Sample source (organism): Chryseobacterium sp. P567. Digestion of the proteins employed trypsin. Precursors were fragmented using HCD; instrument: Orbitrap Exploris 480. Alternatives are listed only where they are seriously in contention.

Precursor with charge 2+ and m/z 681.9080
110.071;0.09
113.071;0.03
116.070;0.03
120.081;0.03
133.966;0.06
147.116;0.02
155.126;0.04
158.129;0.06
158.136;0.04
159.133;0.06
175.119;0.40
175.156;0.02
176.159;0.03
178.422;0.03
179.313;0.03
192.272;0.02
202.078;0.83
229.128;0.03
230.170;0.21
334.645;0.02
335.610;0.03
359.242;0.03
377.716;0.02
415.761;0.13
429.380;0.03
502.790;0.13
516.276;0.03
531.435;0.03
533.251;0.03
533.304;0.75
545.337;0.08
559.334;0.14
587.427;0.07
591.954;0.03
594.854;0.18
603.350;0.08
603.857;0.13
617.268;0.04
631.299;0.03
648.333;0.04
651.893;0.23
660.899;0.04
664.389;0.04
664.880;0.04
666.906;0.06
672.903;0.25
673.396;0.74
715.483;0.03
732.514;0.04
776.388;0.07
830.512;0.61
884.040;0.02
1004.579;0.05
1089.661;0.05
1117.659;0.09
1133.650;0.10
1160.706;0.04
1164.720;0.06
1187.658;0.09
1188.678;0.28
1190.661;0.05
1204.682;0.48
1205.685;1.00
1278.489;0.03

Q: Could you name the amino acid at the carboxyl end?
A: R, that is, arginine.

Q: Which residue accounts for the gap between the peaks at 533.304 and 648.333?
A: That is a gap of 115.029, so it matches aspartate (D) (residue mass 115.027).

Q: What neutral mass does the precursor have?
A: 1361.801 Da = 2 × (m/z − 1.00728).

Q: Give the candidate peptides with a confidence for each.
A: (tmt)-K(tmt)QDSSIAR (98%)

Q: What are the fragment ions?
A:
y1: 175.12
y2-NH3: 229.13
whole tag: 230.17
y3: 359.24
b5²⁺: 502.79
y5-NH3: 516.28
y5: 533.30
b6²⁺: 559.33
b1: 587.43
b7²⁺: 594.85
y6-NH3: 631.30
y6: 648.33
precursor-H2O²⁺: 672.90
precursor-NH3²⁺: 673.40
b2: 715.48
y7: 776.39
b3: 830.51
b5: 1004.58
a6: 1089.66
b6: 1117.66